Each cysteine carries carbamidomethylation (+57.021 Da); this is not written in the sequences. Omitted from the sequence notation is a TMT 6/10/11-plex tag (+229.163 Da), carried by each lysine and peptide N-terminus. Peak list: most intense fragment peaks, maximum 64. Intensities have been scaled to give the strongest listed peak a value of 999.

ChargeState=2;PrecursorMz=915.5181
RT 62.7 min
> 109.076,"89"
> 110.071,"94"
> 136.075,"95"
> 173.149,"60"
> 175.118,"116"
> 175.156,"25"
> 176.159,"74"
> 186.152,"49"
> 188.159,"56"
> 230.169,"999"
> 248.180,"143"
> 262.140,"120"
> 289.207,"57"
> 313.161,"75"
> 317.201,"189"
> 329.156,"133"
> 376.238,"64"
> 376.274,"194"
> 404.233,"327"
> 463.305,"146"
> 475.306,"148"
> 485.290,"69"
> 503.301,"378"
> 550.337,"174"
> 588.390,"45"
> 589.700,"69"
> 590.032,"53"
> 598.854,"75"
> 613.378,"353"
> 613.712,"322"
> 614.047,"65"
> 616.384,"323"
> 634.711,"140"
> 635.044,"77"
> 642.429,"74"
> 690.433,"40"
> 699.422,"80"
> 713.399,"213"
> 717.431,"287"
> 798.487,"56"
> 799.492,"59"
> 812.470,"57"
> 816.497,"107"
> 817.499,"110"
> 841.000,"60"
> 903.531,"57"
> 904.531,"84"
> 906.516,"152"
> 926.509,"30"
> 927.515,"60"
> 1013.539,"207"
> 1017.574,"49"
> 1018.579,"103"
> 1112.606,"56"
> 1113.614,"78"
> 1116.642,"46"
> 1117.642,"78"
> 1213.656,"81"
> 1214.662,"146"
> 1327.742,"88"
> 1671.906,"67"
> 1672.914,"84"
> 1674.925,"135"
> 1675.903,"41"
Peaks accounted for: imm. Y = 136.075 | whole tag = 230.169 | a1 = 289.207 | b1 = 317.201 | a2 = 376.238 | y1 = 376.274 | b2 = 404.233 | y2 = 463.305 | a3 = 475.306 | b3-H2O = 485.290 | b3 = 503.301 | y3 = 550.337 | a4 = 588.390 | b4 = 616.384 | b5-H2O = 699.422 | y4 = 713.399 | b5 = 717.431 | b6-H2O = 798.487 | b6-H2O isotope = 799.492 | y5 = 812.470 | b6 = 816.497 | b6 isotope = 817.499 | b7 = 903.531 | b7 isotope = 904.531 | y6 = 926.509 | y6 isotope = 927.515 | y7 = 1013.539 | b8 = 1017.574 | b8 isotope = 1018.579 | y8 = 1112.606 | y8 isotope = 1113.614 | b9 = 1116.642 | b9 isotope = 1117.642 | y9 = 1213.656 | y9 isotope = 1214.662
ID: SSVLTVSNVYSSK as its M+1 isotope
Estimated confidence: fairly high, 90%
PTMs: only the fixed ones
Formula: C75[13C]8H139N17[15N]2O26
Calculated mass: 1828.0348 Da
Bonds covered: 12 of 12
Measured neutral mass: 1829.022 Da (M+1 peak)
Residues the ladder does not order: none

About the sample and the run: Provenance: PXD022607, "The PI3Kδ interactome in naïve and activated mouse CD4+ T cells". The sample comes from Mus musculus. Sample details: material: CD4+ T cell blasts; extract: streptavidin affinity purification; mixed: p110δ-AviTag vs control pull-down, unstimulated vs TCR-stimulated. Digestion protease: trypsin. How were the spectra acquired? On Q Exactive Plus, using HCD.